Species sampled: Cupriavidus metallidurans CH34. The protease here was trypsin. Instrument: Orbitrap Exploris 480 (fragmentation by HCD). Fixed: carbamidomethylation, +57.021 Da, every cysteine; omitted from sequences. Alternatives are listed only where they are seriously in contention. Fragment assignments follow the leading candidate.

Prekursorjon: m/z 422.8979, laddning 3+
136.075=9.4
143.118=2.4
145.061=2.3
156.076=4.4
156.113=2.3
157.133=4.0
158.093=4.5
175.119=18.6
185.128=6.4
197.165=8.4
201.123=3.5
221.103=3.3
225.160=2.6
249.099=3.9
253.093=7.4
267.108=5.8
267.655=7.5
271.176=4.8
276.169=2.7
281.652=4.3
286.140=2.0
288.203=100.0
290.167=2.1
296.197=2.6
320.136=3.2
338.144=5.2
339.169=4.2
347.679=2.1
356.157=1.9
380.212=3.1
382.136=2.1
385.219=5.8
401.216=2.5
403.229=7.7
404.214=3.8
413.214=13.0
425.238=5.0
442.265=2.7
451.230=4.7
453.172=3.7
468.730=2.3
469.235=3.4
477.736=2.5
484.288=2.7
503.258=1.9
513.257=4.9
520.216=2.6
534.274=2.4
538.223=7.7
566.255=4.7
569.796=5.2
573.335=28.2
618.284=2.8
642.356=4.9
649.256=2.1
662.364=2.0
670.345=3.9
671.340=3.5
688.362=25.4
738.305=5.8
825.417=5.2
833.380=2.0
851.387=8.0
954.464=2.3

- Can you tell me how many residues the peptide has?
  Residue count: 11.

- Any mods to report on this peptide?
  Yes. Mods: deamidation on N6.

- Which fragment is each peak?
  y1 +R = 175.119 | y2 +I = 288.203 | y3 +D = 403.229 | y5 +GI = 573.335 | y6 +N(deam) = 688.362 | y7 +H = 825.417 | y7++ = 413.214 | y8 +E = 954.464 | y8++ = 477.736 | y9++ +A = 513.257 | y10++ +L = 569.796 | b4 = 442.265 | b5++ +H = 290.167 | b6++ +N(deam) = 347.679 | y1-NH3 = 158.093 | y2-NH3 = 271.176 | y3-H2O = 385.219 | y6-H2O = 670.345 | y6-NH3 = 671.340 | y8-H2O++ = 468.730 | b2-NH3 = 225.160 | b3-NH3 = 296.197 | b4-NH3 = 425.238 | b5-NH3++ = 281.652 | b6-NH3++ = 339.169 | internal LA-CO = 157.133 | internal LA = 185.128 | internal EH-H2O = 249.099 | internal HN(deam) = 253.093 | internal EH = 267.108 | internal N(deam)GI = 286.140 | internal AEH-H2O = 320.136 | internal AEH = 338.144 | internal EHN(deam) = 382.136 | internal LAEH = 451.230 | internal AEHN(deam) = 453.172

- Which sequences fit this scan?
  KLAEHN(deam)GIDIR [almost certain]

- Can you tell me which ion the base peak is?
  At m/z 288.203 the ion is y2, which denotes the last 2 residues (IR), charge 1+.